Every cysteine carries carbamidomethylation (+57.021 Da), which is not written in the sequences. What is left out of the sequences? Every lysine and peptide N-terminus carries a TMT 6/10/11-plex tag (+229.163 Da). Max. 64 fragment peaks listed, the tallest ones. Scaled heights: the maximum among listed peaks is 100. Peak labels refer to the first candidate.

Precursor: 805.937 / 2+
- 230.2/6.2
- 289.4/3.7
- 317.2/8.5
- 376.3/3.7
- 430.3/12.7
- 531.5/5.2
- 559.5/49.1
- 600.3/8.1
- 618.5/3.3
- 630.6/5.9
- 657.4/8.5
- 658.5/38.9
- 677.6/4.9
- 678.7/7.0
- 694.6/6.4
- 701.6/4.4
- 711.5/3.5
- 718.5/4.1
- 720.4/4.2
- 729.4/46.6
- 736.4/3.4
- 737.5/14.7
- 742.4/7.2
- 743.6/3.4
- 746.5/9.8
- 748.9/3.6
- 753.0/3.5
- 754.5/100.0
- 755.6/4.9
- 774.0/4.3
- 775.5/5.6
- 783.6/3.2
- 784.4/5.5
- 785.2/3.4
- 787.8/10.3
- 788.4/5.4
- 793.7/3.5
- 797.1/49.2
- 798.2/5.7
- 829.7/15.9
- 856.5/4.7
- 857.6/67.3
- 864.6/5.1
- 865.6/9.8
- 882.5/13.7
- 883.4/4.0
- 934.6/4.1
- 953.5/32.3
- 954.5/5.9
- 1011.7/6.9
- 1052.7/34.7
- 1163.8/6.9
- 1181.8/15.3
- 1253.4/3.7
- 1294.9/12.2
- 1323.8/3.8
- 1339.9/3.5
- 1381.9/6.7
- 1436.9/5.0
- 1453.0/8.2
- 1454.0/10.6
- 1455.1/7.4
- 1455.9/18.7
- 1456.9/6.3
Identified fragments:
mz,ion
289.4,a1
317.2,b1
430.3,b2
531.5,a3
559.5,b3
600.3,y6
657.4,y7
658.5,b4
701.6,a5
711.5,b5-H2O
729.4,b5
736.4,y8-H2O
737.5,y8-NH3
754.5,y8
755.6,y8+i
797.1,parent-H2O(2+)
829.7,a6
857.6,b6
864.6,y9-H2O
865.6,y9-NH3
882.5,y9
883.4,y9+i
953.5,y10
1011.7,b8
1052.7,y11
1163.8,y12-H2O
1181.8,y12
1294.9,y13
1339.9,b12
1436.9,b13
Putative peptide: SLEVAQPGPSSGPR
Est. probability: 0.99
PTMs: only the fixed ones; Explained intensity: 75%; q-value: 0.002; Protein match: Basement membrane-specific heparan sulfate proteoglycan core protein (Hspg2, E9PZ16); Protein's organism: Mus musculus; Peptide ends: one end was not made by the enzyme

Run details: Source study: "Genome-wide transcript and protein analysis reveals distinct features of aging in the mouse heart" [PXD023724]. This sample is of Mus musculus origin. Sample details: strain: Diversity Outbred; material: heart; mixed in run: 10 mice of ages 6, 12 and 18 months, both sexes. The digesting enzyme was trypsin. Mass spectrometer: Orbitrap Fusion. Fragmentation method: CID. Fragment tolerance: 0.5 m/z.